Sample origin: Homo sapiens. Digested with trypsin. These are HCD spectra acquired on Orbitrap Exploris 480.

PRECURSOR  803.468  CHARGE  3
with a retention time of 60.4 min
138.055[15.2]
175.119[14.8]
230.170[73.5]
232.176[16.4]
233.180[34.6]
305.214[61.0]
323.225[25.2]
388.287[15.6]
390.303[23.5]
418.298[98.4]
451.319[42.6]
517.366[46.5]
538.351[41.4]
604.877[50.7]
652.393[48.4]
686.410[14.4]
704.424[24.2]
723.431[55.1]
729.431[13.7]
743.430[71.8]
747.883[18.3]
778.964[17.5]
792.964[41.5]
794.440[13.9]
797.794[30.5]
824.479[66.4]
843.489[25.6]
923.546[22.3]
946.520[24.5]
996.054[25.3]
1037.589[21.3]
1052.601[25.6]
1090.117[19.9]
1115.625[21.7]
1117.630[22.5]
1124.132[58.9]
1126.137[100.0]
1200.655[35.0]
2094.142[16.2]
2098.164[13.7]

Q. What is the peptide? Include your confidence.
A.
1) (+304.21)-IVSGK(+304.21)DYNVTANSK(+304.21) (99%)

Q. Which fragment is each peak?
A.
| m/z | ion |
|---|---|
| 305.214 | tag ion |
| 390.303 | a1 |
| 418.298 | b1 |
| 451.319 | y1 |
| 517.366 | b2 |
| 538.351 | y2 |
| 604.877 | b6 2+ |
| 652.393 | y3 |
| 686.410 | b7 2+ |
| 723.431 | y4 |
| 743.430 | b8 2+ |
| 792.964 | b9 2+ |
| 797.794 | prec-NH3 3+ |
| 824.479 | y5 |
| 843.489 | b10 2+ |
| 923.546 | y6 |
| 946.520 | y12 2+ |
| 996.054 | y13 2+ |
| 1037.589 | y7 |
| 1200.655 | y8 |

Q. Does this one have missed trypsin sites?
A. 1 skipped, after K5.

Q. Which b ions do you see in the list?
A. b1, b2, b6, b7, b8, b9 and b10.